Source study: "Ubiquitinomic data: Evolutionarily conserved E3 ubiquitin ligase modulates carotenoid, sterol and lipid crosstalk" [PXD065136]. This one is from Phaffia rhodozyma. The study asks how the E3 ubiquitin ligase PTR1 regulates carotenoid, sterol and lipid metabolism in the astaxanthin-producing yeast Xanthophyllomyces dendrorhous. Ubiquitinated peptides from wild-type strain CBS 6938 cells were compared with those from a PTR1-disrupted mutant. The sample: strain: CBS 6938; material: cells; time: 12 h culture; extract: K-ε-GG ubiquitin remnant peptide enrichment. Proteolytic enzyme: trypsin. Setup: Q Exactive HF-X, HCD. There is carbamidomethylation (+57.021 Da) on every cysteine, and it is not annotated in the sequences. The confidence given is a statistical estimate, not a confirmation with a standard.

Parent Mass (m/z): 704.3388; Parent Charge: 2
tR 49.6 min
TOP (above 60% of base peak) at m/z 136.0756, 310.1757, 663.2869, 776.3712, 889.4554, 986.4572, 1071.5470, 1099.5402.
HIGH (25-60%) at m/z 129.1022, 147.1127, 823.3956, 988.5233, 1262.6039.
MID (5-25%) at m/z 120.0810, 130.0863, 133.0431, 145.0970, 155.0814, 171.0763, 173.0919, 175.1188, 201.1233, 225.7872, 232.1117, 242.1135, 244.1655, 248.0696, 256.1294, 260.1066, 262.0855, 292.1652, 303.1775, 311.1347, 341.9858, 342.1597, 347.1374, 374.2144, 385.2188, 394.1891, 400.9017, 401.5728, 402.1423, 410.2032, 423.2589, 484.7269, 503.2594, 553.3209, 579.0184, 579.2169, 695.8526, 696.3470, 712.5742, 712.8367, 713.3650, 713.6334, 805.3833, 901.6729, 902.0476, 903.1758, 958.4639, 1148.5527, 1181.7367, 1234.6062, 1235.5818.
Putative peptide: ATSCVLICEAQR
Estimated confidence: secure, 99%
Elemental formula: C56H98N18O20S2; Explained intensity: 29%; Backbone bonds with an ion: 10 of 11; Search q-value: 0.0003; Measured neutral mass: 1406.663 Da
Peak assignments:
175.1188  y1
303.1775  y2
374.2144  y3
503.2594  y4
663.2869  y5
776.3712  y6
889.4554  y7
988.5233  y8
1148.5527  y9
1235.5818  y10
173.0919  b2
155.0814  b2-18
242.1135  b3-18
402.1423  b4-18
145.0970  a2
347.1374  int(SCV)
133.0431  immonium C(cam)